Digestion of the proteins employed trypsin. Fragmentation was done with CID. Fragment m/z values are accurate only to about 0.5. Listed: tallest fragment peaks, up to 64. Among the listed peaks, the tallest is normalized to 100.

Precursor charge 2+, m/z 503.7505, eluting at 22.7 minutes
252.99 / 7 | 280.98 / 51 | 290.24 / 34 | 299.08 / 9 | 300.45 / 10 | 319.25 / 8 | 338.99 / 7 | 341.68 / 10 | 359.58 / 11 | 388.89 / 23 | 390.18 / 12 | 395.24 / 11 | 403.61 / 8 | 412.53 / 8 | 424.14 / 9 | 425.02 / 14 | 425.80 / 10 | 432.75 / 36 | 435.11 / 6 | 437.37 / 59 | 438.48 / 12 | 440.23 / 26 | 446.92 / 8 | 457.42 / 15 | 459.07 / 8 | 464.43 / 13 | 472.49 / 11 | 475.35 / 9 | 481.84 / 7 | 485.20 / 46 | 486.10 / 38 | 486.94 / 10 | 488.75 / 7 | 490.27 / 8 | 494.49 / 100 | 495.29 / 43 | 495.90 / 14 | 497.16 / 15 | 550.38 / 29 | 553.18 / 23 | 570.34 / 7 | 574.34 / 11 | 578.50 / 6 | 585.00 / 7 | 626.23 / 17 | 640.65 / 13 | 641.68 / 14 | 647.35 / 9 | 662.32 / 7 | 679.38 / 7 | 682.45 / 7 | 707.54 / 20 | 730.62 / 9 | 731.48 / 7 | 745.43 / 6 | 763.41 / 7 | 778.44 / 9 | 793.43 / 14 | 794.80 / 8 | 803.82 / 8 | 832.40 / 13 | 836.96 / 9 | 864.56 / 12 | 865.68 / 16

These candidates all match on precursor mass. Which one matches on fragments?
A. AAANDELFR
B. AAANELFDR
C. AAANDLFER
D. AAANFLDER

B, namely AAANELFDR.

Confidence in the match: 99%
Annotated peaks: parent-18^2+ 494.49; y3 437.37; y7^2+ 432.75; y2 290.24; y4 550.38; b5-17 440.23; b5 457.42; y6 793.43; b8 832.40; y7 864.56; y3 isotope 438.48; y5-17 662.32; b6 570.34; y5 679.38